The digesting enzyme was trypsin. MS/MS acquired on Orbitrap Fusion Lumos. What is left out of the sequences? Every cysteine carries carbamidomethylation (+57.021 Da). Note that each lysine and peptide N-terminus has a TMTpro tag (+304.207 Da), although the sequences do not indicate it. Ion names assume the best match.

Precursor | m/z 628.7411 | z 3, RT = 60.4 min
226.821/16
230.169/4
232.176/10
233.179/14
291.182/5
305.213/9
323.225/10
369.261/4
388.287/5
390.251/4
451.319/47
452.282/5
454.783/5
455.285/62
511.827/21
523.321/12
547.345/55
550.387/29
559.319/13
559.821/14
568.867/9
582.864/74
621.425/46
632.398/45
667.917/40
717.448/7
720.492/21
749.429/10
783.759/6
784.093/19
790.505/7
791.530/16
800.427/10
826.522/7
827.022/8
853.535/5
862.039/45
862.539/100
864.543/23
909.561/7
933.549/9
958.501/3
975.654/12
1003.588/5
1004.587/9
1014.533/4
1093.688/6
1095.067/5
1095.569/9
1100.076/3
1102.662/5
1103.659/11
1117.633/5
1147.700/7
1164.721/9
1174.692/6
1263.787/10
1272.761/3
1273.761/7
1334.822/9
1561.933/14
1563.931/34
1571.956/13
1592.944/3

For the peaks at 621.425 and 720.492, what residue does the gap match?
The two peaks differ by 99.067; this matches valine (V), residue mass 99.068.

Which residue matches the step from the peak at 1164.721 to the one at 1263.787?
The gap comes to 99.066. The residue that fits is valine (V), residue mass 99.068.

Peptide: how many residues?
It contains 10 residues.

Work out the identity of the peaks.
- tag ion, 305.213
- b1²⁺, 369.261
- y1, 451.319
- b3²⁺, 455.285
- b4²⁺, 511.827
- b5²⁺, 547.345
- y2, 550.387
- b6²⁺, 582.864
- y3, 621.425
- b7²⁺, 632.398
- b8²⁺, 667.917
- b9²⁺, 717.448
- y4, 720.492
- y5, 791.530
- b3, 909.561
- y7, 975.654
- b5, 1093.688
- y9, 1147.700
- b6, 1164.721
- b7, 1263.787
- b8, 1334.822

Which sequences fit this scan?
KGDLAAVAVK
Conf.: 99%
Alternatives: n/a

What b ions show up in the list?
b1, b3, b4, b5, b6, b7, b8 and b9.

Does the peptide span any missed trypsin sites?
1, C-terminal to K1.

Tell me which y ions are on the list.
y1, y2, y3, y4, y5, y7 and y9.